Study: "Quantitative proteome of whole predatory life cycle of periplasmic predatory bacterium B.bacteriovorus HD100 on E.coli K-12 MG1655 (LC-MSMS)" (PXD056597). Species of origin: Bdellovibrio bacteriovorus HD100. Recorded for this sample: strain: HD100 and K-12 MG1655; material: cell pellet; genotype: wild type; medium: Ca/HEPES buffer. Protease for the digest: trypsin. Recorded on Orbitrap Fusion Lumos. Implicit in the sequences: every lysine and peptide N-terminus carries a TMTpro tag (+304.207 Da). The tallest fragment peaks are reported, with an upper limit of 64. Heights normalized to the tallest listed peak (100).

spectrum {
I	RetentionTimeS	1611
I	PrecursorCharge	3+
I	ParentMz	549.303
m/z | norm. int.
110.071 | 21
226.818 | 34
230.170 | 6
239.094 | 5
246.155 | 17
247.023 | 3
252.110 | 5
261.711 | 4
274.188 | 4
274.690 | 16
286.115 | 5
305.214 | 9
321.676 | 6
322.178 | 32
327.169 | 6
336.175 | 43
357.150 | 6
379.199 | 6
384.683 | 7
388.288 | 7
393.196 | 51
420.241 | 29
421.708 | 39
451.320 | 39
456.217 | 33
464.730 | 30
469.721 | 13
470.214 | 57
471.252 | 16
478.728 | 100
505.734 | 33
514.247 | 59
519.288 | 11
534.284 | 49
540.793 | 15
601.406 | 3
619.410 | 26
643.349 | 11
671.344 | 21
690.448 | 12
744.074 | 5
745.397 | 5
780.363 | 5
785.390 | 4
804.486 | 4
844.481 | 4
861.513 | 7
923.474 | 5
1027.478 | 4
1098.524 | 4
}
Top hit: DNHNGNAAPK
Certainty: 99%
Elemental formula: C57[13C]14H114N18[15N]4O22
Calculated mass: 1644.8829 Da
Matched intensity: 73%
Organism: Bdellovibrio bacteriovorus
Order not fixed by the main ion series: none
Fragment matches: 451.320 is y(1), 274.690 is y(2)++, 619.410 is y(3), 690.448 is y(4), 804.486 is y(5), 861.513 is y(6), 420.241 is b(1), 534.284 is b(2), 671.344 is b(3), 336.175 is b(3)++, 785.390 is b(4), 393.196 is b(4)++, 421.708 is b(5)++, 478.728 is b(6)++, 1027.478 is b(7), 514.247 is b(7)++, 1098.524 is b(8), 844.481 is y(6)-NH3, 327.169 is b(3)-H2O++, 384.683 is b(4)-NH3++, 469.721 is b(6)-H2O++, 470.214 is b(6)-NH3++, 505.734 is b(7)-NH3++, 643.349 is a(3), 252.110 is NH internal, 286.115 is NGN internal, 357.150 is NGNA internal, 110.071 is H immonium, 305.214 is intact tag